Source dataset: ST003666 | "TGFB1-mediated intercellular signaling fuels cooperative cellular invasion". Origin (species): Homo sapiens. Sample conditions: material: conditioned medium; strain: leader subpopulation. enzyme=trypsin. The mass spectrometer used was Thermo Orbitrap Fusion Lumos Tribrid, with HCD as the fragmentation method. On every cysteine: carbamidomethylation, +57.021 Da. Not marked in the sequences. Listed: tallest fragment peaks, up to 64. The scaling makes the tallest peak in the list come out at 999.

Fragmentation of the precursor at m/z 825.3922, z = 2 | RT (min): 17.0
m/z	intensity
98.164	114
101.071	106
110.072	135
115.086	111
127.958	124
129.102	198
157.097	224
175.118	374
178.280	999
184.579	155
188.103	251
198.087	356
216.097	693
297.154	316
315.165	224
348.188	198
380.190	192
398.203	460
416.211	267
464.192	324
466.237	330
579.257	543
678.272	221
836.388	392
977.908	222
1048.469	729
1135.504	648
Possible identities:
1) NTVTVSPDGSLCASGGK: almost certain
Mods: only the fixed ones; Chemical formula: C66H112N20O27S; Mass error: -1.7 ppm; Backbone bonds with an ion: 8 of 16; Protein: Small ribosomal subunit protein RACK1 (RACK1, P63244); Location: 196-212; Observed mass: 1648.770 Da
Peak identities: 348.188: y4 | 579.257: y6 | 836.388: y9 | 1048.469: y11 | 1135.504: y12 | 216.097: b2 | 315.165: b3 | 416.211: b4 | 129.102: y1-H2O | 198.087: b2-H2O | 297.154: b3-H2O | 398.203: b4-H2O | 188.103: a2